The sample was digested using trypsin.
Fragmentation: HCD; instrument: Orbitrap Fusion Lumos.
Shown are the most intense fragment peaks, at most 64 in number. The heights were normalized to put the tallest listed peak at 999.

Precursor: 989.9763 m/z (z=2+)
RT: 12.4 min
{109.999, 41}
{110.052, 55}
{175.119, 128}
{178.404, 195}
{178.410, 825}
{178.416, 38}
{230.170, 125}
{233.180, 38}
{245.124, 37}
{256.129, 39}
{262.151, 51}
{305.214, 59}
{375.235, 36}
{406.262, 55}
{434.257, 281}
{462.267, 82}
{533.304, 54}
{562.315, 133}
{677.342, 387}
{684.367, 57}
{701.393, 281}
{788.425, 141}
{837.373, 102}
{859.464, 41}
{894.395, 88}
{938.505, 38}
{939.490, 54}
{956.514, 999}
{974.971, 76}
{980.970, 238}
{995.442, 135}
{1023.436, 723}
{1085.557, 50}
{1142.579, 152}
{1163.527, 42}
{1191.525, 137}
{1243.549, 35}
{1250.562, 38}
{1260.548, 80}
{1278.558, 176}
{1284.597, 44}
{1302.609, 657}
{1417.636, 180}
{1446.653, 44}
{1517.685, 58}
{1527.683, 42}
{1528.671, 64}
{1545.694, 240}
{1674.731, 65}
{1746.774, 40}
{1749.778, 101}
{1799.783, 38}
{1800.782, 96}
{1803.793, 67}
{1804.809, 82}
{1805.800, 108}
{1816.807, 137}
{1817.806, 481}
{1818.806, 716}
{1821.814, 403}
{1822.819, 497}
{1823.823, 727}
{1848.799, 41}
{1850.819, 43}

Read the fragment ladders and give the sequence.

For the precursor at m/z 989.9763 in charge state 2+, the neutral mass is 1977.938 Da.

y series, reading in from the C-terminus, initial value water plus a proton (19.018):
y1 175.119: +156.101 = R
y2 262.151: +87.032 = S
y3 375.235: +113.084 = L/I
y4 462.267: +87.032 = S
y5 533.304: +71.037 = A
y7 701.393: +168.089 = possibly A + P (order not shown)
y8 788.425: +87.032 = S
y9 859.464: +71.039 = A
y10 956.514: +97.050 = P
y11 1085.557: +129.043 = E
y12 1142.579: +57.022 = G
y13 1302.609: +160.030 = C(+57.02)
y14 1417.636: +115.027 = D
y15 1545.694: +128.058 = Q
The gap from the last y ion to the whole peptide (MH+) is 433.25, which corresponds to E with the terminal +304.21

The b series is read from the N-terminus and starts from a proton (1.007):
b1 434.257: +433.250 = E with the terminal +304.21
b2 562.315: +128.058 = Q
b3 677.342: +115.027 = D
b4 837.373: +160.031 = C(+57.02)
b5 894.395: +57.022 = G
b6 1023.436: +129.041 = E
b8 1191.525: +168.089 = possibly A + P (order not shown)
b9 1278.558: +87.033 = S
b11 1446.653: +168.095 = possibly A + P (order not shown)
b12 1517.685: +71.032 = A

Putting the steps together: [+304.2071]-EQDC[+57.0215]GEPAS[gap 168.095]ASLSR. This is not a full sequence. L is written for L/I.

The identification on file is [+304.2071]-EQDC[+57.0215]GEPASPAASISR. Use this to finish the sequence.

PA weighs 168.090, for the gap of 168.095.
Calculated mass 1977.939 Da; observed 1977.938 Da.

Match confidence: confident
Assigned peaks: 175.119 y1, 245.124 y2-17, 256.129 PAS internal, 262.151 y2, 305.214 tag ion, 375.235 y3, 406.262 a1, 434.257 b1, 462.267 y4, 533.304 y5, 562.315 b2, 677.342 b3, 684.367 y7-17, 701.393 y7, 788.425 y8, 837.373 b4, 859.464 y9, 894.395 b5, 938.505 y10-18, 939.490 y10-17, 956.514 y10, 980.970 p-18^2+, 995.442 a6, 1023.436 b6, 1085.557 y11, 1142.579 y12, 1163.527 a8, 1191.525 b8, 1250.562 a9, 1260.548 b9-18, 1278.558 b9, 1284.597 y13-18, 1302.609 y13, 1417.636 y14, 1446.653 b11, 1517.685 b12, 1527.683 y15-18, 1528.671 y15-17, 1545.694 y15